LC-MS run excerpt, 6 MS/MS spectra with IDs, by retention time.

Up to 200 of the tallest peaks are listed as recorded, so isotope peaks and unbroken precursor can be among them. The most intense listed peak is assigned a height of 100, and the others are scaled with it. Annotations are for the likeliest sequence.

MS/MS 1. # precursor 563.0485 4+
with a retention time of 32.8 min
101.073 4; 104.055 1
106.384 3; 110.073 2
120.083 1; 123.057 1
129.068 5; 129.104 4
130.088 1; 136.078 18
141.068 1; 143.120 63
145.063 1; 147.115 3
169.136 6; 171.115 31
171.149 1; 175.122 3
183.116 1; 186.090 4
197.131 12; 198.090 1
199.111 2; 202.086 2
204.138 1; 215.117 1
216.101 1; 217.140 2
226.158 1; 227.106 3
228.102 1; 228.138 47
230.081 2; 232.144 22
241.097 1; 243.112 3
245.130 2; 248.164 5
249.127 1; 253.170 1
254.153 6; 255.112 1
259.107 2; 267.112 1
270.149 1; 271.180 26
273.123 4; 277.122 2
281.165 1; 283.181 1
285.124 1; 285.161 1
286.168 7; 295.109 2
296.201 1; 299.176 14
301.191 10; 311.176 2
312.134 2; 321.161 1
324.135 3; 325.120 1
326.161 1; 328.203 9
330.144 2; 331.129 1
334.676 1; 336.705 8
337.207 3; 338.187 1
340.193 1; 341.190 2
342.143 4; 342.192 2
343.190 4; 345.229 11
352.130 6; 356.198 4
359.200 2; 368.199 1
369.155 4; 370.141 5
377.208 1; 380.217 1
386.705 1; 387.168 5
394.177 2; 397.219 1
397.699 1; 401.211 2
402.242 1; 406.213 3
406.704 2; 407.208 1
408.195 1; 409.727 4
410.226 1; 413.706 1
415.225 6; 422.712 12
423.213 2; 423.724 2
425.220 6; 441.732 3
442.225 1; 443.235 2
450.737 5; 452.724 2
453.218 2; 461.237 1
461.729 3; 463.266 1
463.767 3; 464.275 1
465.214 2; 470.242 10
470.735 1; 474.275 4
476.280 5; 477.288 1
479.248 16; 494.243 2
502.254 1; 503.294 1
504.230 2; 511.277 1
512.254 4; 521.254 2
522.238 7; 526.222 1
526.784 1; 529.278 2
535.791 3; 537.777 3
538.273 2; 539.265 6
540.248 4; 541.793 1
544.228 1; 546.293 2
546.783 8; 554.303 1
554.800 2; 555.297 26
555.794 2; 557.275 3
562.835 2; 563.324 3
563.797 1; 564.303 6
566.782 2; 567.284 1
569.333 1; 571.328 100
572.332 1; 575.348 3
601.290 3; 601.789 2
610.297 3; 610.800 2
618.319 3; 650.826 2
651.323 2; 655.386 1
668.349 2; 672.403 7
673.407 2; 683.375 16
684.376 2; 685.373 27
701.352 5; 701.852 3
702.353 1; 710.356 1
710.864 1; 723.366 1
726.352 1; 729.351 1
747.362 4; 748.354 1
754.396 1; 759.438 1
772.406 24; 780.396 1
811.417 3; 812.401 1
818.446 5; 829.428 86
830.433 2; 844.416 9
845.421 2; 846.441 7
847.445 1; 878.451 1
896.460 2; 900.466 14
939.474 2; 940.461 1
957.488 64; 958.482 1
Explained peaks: y1 +K 147.12; y2 +T 248.16; y3 +E 377.21; y4 +V 476.28; y5 +V 575.35; y6 +P 672.40; y6²⁺ 336.71; y7 +S 759.44; b2 +ND 230.08; b3 +T 331.13; b8²⁺ 452.72; b9²⁺ +V 502.25; b10²⁺ +E 566.78; b11²⁺ +S 610.30; b13²⁺ +VT 710.36; y1-H2O 129.10; y1-NH3 130.09; y3-H2O 359.20; b11-H2O²⁺ 601.29; b12-H2O²⁺ 650.83; b13-H2O²⁺ 701.35; b17-H2O²⁺ 878.45; a2 202.09; immonium H 110.07; y6²⁺ 13C 337.21; y4 13C 477.29; b10²⁺ 13C 567.28; b11-H2O²⁺ 13C 601.79; b11²⁺ 13C 610.80; b12-H2O²⁺ 13C 651.32; y6 13C 673.41; b13-H2O²⁺ 13C 701.85; b13-H2O²⁺ 13C2 702.35; b13²⁺ 13C 710.86
Rank 1: NDTPKPNHVESVTASPVVETK (0.90)
Monoisotopic mass: 2248.1335 Da
Error: +13.9 ppm
Backbone bonds with an ion: 14 of 20
Residues the ladder does not order: N1-D2, P4-H8, V12-T13
Another precursor seems to contribute: MIRPANYPEDTTPGK, charge 3, m/z 563.96; its peaks: y2 204.14; y3 301.19; y4 402.24; b5 569.33; y6 618.32; b6 683.38; y7 747.36; y8 844.42; b7 846.44

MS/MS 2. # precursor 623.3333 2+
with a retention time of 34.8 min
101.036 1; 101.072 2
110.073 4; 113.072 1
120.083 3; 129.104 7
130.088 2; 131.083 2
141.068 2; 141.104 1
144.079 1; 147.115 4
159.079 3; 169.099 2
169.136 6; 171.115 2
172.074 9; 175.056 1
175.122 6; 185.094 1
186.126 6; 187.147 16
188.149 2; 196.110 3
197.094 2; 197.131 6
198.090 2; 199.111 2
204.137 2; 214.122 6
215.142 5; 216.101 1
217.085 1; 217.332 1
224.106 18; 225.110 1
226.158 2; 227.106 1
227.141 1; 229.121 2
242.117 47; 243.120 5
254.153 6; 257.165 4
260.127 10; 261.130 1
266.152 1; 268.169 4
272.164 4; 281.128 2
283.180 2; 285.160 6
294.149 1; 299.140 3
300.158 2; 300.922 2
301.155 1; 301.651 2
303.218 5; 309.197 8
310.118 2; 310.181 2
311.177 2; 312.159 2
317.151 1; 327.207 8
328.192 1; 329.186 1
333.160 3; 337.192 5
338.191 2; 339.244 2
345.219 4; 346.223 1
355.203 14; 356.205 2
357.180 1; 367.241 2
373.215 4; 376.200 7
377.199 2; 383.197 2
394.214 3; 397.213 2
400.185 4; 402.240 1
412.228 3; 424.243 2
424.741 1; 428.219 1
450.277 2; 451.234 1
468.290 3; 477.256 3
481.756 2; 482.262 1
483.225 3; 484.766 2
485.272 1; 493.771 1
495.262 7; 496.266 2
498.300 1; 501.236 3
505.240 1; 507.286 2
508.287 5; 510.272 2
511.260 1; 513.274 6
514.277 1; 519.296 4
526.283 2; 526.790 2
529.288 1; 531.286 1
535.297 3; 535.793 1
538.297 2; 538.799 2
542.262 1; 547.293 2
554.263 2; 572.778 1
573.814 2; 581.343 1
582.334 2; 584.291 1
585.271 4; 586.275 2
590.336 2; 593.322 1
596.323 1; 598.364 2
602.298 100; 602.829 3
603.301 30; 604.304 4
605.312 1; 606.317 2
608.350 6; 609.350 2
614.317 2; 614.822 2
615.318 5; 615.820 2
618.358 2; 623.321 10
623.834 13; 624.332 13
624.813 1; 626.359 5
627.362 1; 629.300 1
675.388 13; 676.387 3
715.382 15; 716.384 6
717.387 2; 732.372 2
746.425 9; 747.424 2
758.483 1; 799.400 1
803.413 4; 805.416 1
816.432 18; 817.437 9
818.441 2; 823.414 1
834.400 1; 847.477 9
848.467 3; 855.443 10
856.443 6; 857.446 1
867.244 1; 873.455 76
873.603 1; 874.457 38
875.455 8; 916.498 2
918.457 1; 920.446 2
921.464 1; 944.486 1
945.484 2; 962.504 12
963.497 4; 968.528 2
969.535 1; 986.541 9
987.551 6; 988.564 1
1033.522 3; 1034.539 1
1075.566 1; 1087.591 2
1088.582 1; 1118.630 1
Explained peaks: y1 +R 175.12; y3 +SN 376.20; y4 +E 505.24; y5 +P 602.30; y6 +I 715.38; y7 +T 816.43; y8 +G 873.46; y9 +I 986.54; y9²⁺ 493.77; y10 +T 1087.59; b2 +GT 159.08; b3 +T 260.13; b4 +I 373.22; b6 +GT 531.29; y5-H2O 584.29; y5-NH3 585.27; y7-NH3 799.40; y8-H2O 855.44; y9-H2O 968.53; y9-H2O²⁺ 484.77; y10-H2O²⁺ 535.30; b2-H2O 141.07; b3-H2O 242.12; b4-H2O 355.20; b5-H2O 412.23; b6-H2O 513.27; b7-H2O 626.36; a2 131.08; a4 345.22; precursor-NH3²⁺ 614.82; internal-IG 171.12; internal-TI-CO 187.15; internal-TI-H2O 197.13; internal-PE-CO 199.11; internal-TI 215.14; internal-ES 217.09; internal-PE 227.11; internal-TIG-H2O 254.15; internal-TIG 272.16; internal-TI-CO 13C 188.15; b3-H2O 13C 243.12; b3 13C 261.13; a4 13C 346.22; b4-H2O 13C 356.21; y3 13C 377.20; y9-H2O²⁺ 13C 485.27; b6-H2O 13C 514.28; y5-NH3 13C 586.28; y5 13C 603.30; y5 13C2 604.30; y5 13C3 605.31; b7-H2O 13C 627.36; y6 13C 716.38; y6 13C2 717.39; y7 13C 817.44; y7 13C2 818.44; y8-H2O 13C 856.44; y8-H2O 13C2 857.45; y8 13C 874.46; y8 13C2 875.46; y9-H2O 13C 969.54; y9 13C 987.55
Rank 1: GTTIGTIPESNR (0.99)
Monoisotopic mass: 1244.6361 Da
Error: +12.8 ppm
Backbone bonds with an ion: 9 of 11
Residues the ladder does not order: G1-T2, S10-N11

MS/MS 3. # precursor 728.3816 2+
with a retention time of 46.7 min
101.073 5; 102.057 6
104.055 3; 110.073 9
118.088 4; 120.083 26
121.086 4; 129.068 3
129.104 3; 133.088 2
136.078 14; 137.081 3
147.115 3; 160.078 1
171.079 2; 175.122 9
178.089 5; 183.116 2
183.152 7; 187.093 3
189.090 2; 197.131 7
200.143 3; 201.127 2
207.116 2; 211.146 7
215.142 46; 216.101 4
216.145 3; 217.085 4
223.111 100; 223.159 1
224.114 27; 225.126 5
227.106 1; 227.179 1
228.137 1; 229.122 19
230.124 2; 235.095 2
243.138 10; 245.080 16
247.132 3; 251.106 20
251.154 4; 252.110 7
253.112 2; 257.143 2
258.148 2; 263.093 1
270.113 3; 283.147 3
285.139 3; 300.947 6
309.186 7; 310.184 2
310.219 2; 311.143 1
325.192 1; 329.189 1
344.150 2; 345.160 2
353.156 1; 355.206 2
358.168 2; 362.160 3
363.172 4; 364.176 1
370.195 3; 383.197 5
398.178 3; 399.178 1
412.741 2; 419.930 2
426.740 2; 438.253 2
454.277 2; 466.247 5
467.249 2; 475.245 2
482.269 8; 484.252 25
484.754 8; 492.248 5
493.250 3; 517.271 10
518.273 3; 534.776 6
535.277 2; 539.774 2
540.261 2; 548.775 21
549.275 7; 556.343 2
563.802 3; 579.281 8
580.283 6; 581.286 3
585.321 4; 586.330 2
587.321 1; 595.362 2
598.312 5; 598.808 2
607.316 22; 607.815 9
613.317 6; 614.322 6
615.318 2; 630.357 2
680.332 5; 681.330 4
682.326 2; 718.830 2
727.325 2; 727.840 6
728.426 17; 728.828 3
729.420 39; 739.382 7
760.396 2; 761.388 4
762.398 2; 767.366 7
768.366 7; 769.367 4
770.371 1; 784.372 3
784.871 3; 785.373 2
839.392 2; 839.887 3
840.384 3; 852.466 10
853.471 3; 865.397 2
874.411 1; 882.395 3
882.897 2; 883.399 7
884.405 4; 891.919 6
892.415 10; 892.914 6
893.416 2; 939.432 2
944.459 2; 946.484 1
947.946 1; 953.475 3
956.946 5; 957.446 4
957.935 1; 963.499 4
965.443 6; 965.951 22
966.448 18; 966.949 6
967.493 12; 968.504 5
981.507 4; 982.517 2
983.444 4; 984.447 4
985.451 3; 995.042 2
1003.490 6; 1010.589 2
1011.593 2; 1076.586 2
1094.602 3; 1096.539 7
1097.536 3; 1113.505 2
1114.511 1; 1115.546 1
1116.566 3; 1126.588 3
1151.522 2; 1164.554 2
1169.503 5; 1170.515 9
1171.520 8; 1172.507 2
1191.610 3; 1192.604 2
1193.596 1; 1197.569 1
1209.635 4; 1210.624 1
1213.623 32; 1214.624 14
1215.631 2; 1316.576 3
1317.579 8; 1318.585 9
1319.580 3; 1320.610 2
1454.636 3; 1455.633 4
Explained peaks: y1 +V 118.09; y2 +E 247.13; y3 +D 362.16; y4 +I 475.25; y8 1003.49; y9 +L 1116.57; y10 +P 1213.62; y10²⁺ 607.32; b2 +EI 243.14; b7 852.47; b7²⁺ 426.74; b8 +E 981.51; b9 +I 1094.60; b10 +D 1209.64; y2-H2O 229.12; y3-H2O 344.15; y10-H2O²⁺ 598.31; b2-H2O 225.13; b8-H2O 963.50; b9-H2O 1076.59; b10-H2O 1191.61; a1 102.06; a2 215.14; internal-PLN 325.19; internal-EID 358.17; internal-PLNREE 739.38; a2 13C 216.15; y2-H2O 13C 230.12; y10-H2O²⁺ 13C 598.81; y10²⁺ 13C 607.82; b7 13C 853.47; b8 13C 982.52; b10-H2O 13C 1192.60; y10 13C 1214.62; y10 13C2 1215.63
Rank 1: EIPLNREEIDEV (0.99)
Monoisotopic mass: 1454.7253 Da
Error: +16.0 ppm
Backbone bonds with an ion: 8 of 11
Residues the ladder does not order: E1-I2, N5-E7

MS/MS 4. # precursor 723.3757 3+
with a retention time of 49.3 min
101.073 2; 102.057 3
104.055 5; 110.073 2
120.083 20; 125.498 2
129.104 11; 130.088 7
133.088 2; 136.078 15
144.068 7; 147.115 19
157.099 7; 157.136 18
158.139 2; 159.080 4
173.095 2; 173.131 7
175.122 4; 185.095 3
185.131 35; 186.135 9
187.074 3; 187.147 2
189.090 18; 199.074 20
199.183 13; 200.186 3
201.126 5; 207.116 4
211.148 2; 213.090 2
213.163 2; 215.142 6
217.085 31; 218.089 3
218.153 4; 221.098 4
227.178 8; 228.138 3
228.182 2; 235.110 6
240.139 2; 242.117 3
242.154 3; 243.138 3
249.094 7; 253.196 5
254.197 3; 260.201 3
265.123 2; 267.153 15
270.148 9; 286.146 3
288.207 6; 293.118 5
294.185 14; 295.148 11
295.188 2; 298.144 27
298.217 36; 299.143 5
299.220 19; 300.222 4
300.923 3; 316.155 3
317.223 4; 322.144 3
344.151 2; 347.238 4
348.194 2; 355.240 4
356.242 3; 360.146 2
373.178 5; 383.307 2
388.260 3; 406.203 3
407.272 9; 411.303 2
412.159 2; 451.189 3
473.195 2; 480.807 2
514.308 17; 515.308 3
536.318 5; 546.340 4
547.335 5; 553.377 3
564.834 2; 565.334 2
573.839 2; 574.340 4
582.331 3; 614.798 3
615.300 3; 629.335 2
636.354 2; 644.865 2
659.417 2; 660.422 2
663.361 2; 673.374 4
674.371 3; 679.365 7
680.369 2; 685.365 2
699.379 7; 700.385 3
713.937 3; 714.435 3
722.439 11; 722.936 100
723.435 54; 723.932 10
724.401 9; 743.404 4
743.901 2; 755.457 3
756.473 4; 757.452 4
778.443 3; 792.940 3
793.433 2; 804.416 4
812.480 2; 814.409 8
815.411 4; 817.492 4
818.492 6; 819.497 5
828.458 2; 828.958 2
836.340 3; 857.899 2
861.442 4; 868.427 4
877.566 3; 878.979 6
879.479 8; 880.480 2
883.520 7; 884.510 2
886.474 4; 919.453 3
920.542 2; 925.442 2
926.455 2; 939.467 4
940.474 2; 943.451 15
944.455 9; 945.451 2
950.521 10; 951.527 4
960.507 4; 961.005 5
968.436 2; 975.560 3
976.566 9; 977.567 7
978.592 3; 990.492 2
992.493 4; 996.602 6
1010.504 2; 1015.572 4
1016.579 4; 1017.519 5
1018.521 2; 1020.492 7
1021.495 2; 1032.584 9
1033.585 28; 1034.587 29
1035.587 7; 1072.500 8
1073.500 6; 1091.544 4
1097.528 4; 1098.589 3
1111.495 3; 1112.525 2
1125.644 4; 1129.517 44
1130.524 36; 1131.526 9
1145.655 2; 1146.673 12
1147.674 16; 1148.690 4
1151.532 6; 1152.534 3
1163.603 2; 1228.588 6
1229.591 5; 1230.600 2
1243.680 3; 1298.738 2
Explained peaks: y1 +R 175.12; y2 +I 288.21; y4 +PE 514.31; y5 +D 629.34; y7 +EK 886.47; y8 +M 1017.52; y10 +IL 1243.68; y12²⁺ +NQ 743.40; y13²⁺ +V 792.94; y14²⁺ +A 828.46; y15²⁺ +T 878.98; y16²⁺ +Y 960.51; b2 +M[+15.9949]T 249.09; b3 +Y 412.16; b2-CH4SO 185.10; b9-H2O 1020.49; a2 221.10; immonium Q 101.07; immonium E 102.06; immonium M 104.06; immonium Y 136.08; y4 13C 515.31; y12²⁺ 13C 743.90; y14²⁺ 13C 828.96; y15²⁺ 13C 879.48; y16²⁺ 13C 961.01; y8 13C 1018.52; b9-H2O 13C 1021.50
Rank 1: M[+15.9949]TYTAVNQILMEKDPEIR (0.90)
Monoisotopic mass: 2167.0653 Da
Error: +18.4 ppm
Backbone bonds with an ion: 12 of 17
Residues the ladder does not order: M1-T2, N7-Q8, E12-K13, P15-E16
Another precursor seems to contribute: DTVGEEDYEIFK, charge 2, m/z 722.84; its peaks: y1 147.12; b2 217.09; y2 294.19; b3 316.16; b4 373.18; y3 407.27; y4 536.32; y5 699.38; y6 814.41; y7 943.45; y8 1072.50; y9 1129.52; y10 1228.59

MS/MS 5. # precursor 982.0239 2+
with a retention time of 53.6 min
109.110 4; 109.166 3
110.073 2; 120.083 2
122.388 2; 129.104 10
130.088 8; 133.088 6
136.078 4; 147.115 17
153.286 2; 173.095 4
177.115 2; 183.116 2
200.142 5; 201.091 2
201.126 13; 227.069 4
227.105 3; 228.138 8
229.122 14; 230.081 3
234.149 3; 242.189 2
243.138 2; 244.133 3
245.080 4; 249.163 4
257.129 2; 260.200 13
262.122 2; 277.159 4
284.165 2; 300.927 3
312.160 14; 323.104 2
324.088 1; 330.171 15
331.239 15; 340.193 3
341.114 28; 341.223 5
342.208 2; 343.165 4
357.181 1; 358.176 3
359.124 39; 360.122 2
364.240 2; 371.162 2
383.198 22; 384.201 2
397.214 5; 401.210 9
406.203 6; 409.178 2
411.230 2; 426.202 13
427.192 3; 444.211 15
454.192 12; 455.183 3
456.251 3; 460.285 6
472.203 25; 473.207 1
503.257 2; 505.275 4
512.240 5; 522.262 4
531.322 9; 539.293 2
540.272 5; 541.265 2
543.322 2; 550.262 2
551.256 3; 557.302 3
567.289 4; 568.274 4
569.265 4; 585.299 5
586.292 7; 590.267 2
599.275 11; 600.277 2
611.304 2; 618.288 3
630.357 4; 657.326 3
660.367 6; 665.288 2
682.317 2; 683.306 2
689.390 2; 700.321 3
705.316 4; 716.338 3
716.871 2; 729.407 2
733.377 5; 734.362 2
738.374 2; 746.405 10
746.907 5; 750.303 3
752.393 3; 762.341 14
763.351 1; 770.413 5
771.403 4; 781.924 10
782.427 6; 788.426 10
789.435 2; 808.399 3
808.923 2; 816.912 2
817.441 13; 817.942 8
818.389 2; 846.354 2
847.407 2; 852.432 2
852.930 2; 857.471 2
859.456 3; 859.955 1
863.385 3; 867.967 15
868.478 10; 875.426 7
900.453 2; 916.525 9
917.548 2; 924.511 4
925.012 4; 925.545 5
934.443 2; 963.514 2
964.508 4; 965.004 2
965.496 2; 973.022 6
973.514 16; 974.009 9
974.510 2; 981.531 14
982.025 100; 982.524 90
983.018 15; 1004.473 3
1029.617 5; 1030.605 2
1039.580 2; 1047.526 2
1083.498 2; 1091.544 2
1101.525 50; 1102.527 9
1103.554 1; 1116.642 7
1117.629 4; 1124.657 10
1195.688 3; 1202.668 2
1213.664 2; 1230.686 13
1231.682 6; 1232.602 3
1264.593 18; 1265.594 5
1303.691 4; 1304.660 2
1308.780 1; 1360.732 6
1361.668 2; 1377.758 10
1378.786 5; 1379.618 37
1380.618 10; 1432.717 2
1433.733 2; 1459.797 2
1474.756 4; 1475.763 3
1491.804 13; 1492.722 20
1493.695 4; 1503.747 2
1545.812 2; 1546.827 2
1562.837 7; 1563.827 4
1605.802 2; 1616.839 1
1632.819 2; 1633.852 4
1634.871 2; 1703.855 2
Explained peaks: y1 +K 147.12; y2 +L 260.20; y3 +A 331.24; y4 +E 460.29; y5 +A 531.32; y6 +E 660.37; y7 +Q 788.43; y8 +K 916.53; y9 +L 1029.62; y10 +S 1116.64; y11 +N 1230.69; y12 +F 1377.76; y13 +N 1491.80; y13²⁺ 746.41; y14 +A 1562.84; y14²⁺ 781.92; y15²⁺ +A 817.44; y16²⁺ +T 867.97; y17²⁺ +L 924.51; b2 +DL 229.12; b3 +T 330.17; b4 +A 401.21; b6 +AN 586.29; b8 +FN 847.41; b9 +S 934.44; b10 +L 1047.53; b12 +KQ 1303.69; b13 +E 1432.72; b13²⁺ 716.87; b14²⁺ +A 752.39; b15 +E 1632.82; b15²⁺ 816.91; b16 +A 1703.86; b16²⁺ 852.43; y1-H2O 129.10; y1-NH3 130.09; y2-H2O 242.19; y7-H2O 770.41; y7-NH3 771.40; y11-NH3 1213.66; y12-NH3 1360.73; y14-NH3 1545.81; y15-NH3 1616.84; y15-NH3²⁺ 808.92; y16-NH3²⁺ 859.46; b3-H2O 312.16; b4-H2O 383.20; b6-NH3 569.27; b7-NH3 716.34; b15-NH3²⁺ 808.40; b17-NH3²⁺ 900.45; a2 201.13; precursor-H2O²⁺ 973.02; precursor-NH3²⁺ 973.51; precursor²⁺ 982.03; internal-TA 173.10; internal-EA 201.09; internal-TAA 244.13; internal-AAN 257.13; internal-NF 262.12; internal-TAAN 358.18; immonium F 120.08; b4-H2O 13C 384.20; y13²⁺ 13C 746.91; y14²⁺ 13C 782.43; y7 13C 789.44; y15²⁺ 13C 817.94; b16²⁺ 13C 852.93; y16-NH3²⁺ 13C 859.96; y17²⁺ 13C 925.01; precursor-NH3²⁺ 13C 974.01; precursor-NH3²⁺ 13C2 974.51; precursor²⁺ 13C 982.52; precursor²⁺ 13C2 983.02; y11 13C 1231.68; b13 13C 1433.73; y14-NH3 13C 1546.83; y14 13C 1563.83
Rank 1: DLTAANFNSLKQEAEALK (0.99)
Monoisotopic mass: 1962.0058 Da
Error: +14.0 ppm
Backbone bonds with an ion: 17 of 17
Residues the ladder does not order: none

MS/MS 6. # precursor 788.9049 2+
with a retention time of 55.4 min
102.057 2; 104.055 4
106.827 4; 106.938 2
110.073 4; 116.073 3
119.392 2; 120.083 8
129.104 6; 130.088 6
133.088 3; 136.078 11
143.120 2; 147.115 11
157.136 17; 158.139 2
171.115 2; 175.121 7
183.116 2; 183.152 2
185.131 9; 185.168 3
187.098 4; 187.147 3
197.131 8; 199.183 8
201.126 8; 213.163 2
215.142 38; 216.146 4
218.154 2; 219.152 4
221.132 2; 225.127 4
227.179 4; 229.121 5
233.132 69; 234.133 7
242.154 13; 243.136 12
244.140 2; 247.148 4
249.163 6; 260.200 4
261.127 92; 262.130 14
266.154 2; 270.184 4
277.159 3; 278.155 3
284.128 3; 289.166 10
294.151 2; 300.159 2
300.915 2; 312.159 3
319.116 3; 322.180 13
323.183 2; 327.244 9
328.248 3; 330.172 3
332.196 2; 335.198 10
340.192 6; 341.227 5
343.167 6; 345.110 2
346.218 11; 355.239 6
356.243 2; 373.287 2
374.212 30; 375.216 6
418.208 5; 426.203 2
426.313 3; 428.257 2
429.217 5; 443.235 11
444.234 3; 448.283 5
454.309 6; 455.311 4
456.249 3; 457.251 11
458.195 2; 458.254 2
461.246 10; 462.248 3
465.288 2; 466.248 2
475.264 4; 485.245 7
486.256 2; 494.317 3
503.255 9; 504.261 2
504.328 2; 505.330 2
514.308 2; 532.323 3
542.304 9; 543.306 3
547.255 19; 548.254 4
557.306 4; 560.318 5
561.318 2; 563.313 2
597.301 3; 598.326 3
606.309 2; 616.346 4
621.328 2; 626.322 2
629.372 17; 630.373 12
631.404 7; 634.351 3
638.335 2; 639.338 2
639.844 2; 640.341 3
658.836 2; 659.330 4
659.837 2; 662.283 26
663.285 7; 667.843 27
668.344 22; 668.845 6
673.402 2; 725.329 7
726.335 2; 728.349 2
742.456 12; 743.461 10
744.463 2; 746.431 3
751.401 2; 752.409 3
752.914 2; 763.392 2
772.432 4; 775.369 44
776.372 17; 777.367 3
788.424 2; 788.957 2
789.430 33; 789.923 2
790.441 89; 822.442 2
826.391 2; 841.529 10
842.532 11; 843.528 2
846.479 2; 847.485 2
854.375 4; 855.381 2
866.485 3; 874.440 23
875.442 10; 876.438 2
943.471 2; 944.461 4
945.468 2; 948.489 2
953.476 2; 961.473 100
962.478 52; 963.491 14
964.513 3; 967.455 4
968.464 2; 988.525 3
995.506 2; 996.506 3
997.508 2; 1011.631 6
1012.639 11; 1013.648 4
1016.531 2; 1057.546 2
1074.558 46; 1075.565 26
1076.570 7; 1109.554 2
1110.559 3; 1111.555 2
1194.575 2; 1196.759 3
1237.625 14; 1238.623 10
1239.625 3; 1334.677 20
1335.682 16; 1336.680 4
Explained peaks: y1 +R 175.12; y2 +N 289.17; y3 +E 418.21; y4 +E 547.26; y5 +D 662.28; y6 +L 775.37; y7 +V 874.44; y8 +S 961.47; y9 +I 1074.56; y10 +Y 1237.63; y11 +P 1334.68; y11²⁺ 667.84; b2 +EL 243.14; b3 +P 340.19; b4 +Y 503.26; b5 +I 616.35; y11-H2O²⁺ 658.84; y11-NH3²⁺ 659.33; b2-H2O 225.13; b3-H2O 322.18; b4-H2O 485.25; b5-H2O 598.33; a1 102.06; a2 215.14; a4 475.26; internal-IS-H2O 183.12; internal-VL-CO 185.17; internal-IS 201.13; internal-VL 213.16; internal-LD 229.12; internal-PY-CO 233.13; internal-YI-CO 249.16; internal-PY 261.13; internal-YI 277.16; internal-LPY 374.21; internal-PYIS 461.25; internal-PYISV 560.32; internal-PYISVL 673.40; immonium Y 136.08; a2 13C 216.15; internal-PY-CO 13C 234.13; b2 13C 244.14; internal-PY 13C 262.13; b3-H2O 13C 323.18; internal-LPY 13C 375.22; internal-PYIS 13C 462.25; b4 13C 504.26; y4 13C 548.25; internal-PYISV 13C 561.32; y11-NH3²⁺ 13C 659.84; y5 13C 663.29; y11²⁺ 13C 668.34; y11²⁺ 13C2 668.85; y6 13C 776.37; y7 13C 875.44; y7 13C2 876.44; y8 13C 962.48; y9 13C 1075.57; y9 13C2 1076.57; y10 13C 1238.62; y10 13C2 1239.63; y11 13C 1335.68; y11 13C2 1336.68
Rank 1: ELPYISVLDEENR (0.99)
Monoisotopic mass: 1575.7781 Da
Error: +10.9 ppm
Backbone bonds with an ion: 11 of 12
Residues the ladder does not order: E1-L2

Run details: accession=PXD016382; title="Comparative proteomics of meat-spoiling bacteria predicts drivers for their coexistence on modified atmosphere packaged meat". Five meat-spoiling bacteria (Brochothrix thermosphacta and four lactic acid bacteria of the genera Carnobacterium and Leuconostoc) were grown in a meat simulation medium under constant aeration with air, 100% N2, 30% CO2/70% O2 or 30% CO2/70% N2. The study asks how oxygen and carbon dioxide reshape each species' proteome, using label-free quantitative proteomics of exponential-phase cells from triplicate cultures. Conditions of this sample: material: bacterial cells; medium: meat simulation medium; time: exponential growth phase. Proteolysis was carried out with trypsin. Note that the data were acquired on Q Exactive HF-X with HCD fragmentation.